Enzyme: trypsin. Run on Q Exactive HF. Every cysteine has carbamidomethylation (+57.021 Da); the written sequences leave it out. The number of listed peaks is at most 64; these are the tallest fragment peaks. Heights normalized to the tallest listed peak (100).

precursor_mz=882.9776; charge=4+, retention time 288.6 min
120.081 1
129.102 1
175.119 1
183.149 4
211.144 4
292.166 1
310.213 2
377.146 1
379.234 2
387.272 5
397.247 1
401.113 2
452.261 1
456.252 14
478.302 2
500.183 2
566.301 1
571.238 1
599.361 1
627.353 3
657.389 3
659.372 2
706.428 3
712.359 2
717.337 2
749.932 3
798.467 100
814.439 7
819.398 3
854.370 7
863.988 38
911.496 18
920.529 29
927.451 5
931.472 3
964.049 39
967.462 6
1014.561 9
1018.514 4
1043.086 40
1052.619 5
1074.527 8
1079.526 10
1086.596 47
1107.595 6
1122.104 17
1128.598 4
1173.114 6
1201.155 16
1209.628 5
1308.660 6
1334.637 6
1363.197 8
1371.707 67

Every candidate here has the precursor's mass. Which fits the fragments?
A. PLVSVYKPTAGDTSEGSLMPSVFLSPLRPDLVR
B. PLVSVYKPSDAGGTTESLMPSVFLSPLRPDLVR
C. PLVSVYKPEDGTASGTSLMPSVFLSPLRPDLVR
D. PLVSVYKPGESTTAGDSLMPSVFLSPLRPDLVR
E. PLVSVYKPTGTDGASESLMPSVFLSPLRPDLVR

C.

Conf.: 0.99
Annotation: y1 at 175.119, y3 at 387.272, y5 at 599.361, y9 at 1052.619, y12^2 at 706.428, y13^2 at 749.932, y14^2 at 798.467, y15^2 at 863.988, y16^2 at 920.529, y17^2 at 964.049, y18^2 at 1014.561, y19^2 at 1043.086, y20^2 at 1086.596, y21^2 at 1122.104, y23^2 at 1201.155, y26^2 at 1371.707, b2 at 211.144, b3 at 310.213, b4 at 397.247, b6 at 659.372, b10 at 1128.598, y26-NH3^2 at 1363.197, b4-H2O at 379.234, b5-H2O at 478.302, a2 at 183.149, int. YK at 292.166, int. PEDGTA at 571.238, immonium F at 120.081